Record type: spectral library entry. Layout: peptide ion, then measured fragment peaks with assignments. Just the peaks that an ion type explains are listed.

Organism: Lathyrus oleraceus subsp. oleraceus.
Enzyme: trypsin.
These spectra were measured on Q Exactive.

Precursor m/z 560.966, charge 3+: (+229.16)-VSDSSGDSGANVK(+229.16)
230.170 999 tag ion
301.245 27 a1
329.238 42 b1
359.249 25 y1-NH3
376.276 721 y1
388.276 139 a2
398.260 56 b2-H2O
416.270 183 b2
475.344 217 y2
531.299 147 b3
589.385 36 y3
600.322 35 b4-H2O
618.325 48 b4
705.365 51 b5
762.384 40 b6
877.410 112 b7
Probability correct: 99%

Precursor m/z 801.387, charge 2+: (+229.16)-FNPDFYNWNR
120.081 164 F immonium
136.076 138 Y immonium
158.092 54 y1-NH3
175.119 221 y1
230.170 999 tag ion
272.135 104 y2-NH3
289.162 36 y2
349.243 193 a1
360.155 68 internal PDF
377.239 230 b1
425.183 34 internal FYN
458.214 36 y3-NH3
463.286 93 a2
475.241 40 y3
491.282 237 b2
572.258 40 y4-NH3
589.283 39 y4
637.263 43 internal PDFYN
703.361 360 b4
752.346 37 y5
822.437 44 a5
850.429 123 b5
882.393 43 y6-NH3
899.415 414 y6
1013.491 40 b6
1014.441 32 y7
1111.497 135 y8
1127.539 57 b7
1208.510 36 y9-NH3
1225.543 32 y9
Probability correct: 99%

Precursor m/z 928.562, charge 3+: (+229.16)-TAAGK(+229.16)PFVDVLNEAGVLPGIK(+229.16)
230.170 580 tag ion
331.217 53 b1
376.275 202 y1
402.255 50 b2
473.292 37 b3
489.360 49 y2
546.381 74 y3
643.434 631 y4
756.519 109 y5
859.577 66 a5
887.577 195 b5
912.607 35 y7
983.640 27 y8
1103.698 84 a7
1131.690 103 b7
1230.760 83 b8
1345.792 999 b9
1416.861 41 a10
1444.865 248 b10
1529.950 34 a11
1557.939 160 b11
1671.980 191 b12
1801.027 146 b13
1872.064 84 b14
1929.083 71 b15
Probability correct: 99%

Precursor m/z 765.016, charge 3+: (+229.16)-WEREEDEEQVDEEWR
112.088 98 R-NH3 immonium
158.092 174 y1-NH3
159.092 609 W immonium
175.119 515 y1
217.082 66 internal ED-CO
230.170 301 tag ion
241.082 121 internal EE-H2O
245.077 189 internal ED
259.093 73 internal EE
344.172 253 y2-NH3
356.109 73 internal EED-H2O
361.198 949 y2
374.119 92 internal EED
388.255 70 a1
416.249 131 b1
490.241 188 y3
545.293 194 b2
619.283 550 y4
684.367 204 b3-NH3
701.395 134 b3
734.311 221 y5
813.409 203 b4-NH3
833.379 166 y6
931.488 160 a5
944.409 111 y7-NH3
959.478 210 b5
961.437 147 y7
1057.481 168 b6-NH3
1074.508 999 b6
1090.479 94 y8
1175.554 111 a7
1186.527 71 b7-NH3
1203.549 288 b7
1219.526 181 y9
1332.591 502 b8
1334.557 66 y10
1432.651 306 a9
1460.649 600 b9
1531.722 68 a10
1559.714 98 b10
1674.746 609 b11
1803.790 133 b12
2293.018 235 p
Probability correct: 99%

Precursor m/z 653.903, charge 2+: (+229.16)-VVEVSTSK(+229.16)
230.170 999 tag ion
301.243 348 a1
329.238 446 b1
376.275 390 y1
400.312 43 a2
428.307 153 b2
463.308 127 y2
529.354 83 a3
557.350 475 b3
564.354 88 y3
628.423 34 a4
651.387 254 y4
656.417 99 b4
725.436 23 b5-H2O
743.450 78 b5
750.458 133 y5
826.485 34 b6-H2O
861.491 24 y6-H2O
879.501 112 y6
978.570 192 y7
1306.799 435 p
Probability correct: 99%